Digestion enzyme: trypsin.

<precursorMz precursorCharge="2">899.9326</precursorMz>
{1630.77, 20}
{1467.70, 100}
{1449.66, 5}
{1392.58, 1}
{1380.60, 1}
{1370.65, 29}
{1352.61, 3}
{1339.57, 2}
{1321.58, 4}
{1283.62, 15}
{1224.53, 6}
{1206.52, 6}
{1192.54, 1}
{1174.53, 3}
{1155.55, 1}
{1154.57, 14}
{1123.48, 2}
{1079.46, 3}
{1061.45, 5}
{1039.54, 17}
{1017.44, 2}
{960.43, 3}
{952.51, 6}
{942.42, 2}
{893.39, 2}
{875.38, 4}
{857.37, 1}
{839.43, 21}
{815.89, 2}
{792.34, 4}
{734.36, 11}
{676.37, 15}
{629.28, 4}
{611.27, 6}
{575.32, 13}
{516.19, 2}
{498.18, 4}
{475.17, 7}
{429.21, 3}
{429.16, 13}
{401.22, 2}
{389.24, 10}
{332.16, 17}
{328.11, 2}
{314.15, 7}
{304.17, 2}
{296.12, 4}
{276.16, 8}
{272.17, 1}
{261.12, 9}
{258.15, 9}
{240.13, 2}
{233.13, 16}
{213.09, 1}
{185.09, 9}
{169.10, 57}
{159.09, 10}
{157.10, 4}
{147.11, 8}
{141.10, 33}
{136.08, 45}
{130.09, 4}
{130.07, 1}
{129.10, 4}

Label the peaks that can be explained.
147.11  y1+
276.16  y2+
389.24  y3+
575.32  y4+
676.37  y5+
839.43  y6+
952.51  y7+
1039.54  y8+
1154.57  y9+
1283.62  y10+
1370.65  y11+
1467.70  y12+
734.36  y12++
1630.77  y13+
815.89  y13++
169.10  b2+
332.16  b3+
429.21  b4+
960.43  b9+
1123.48  b10+
1224.53  b11+
129.10  y1-H2O+
130.09  y1-NH3+
258.15  y2-H2O+
314.15  b3-H2O+
942.42  b9-H2O+
1206.52  b11-H2O+
141.10  a2+
304.17  a3+
401.22  a4+
157.10  internal-PS-CO
185.09  internal-PS
233.13  internal-PY-CO
261.12  internal-PY
429.16  internal-PSED
516.19  internal-PSEDS
629.28  internal-PSEDSI
136.08  immonium Y
159.09  immonium W

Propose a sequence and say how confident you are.
APYPSEDSIYTWLEK
P(correct): 99%
Runners-up: none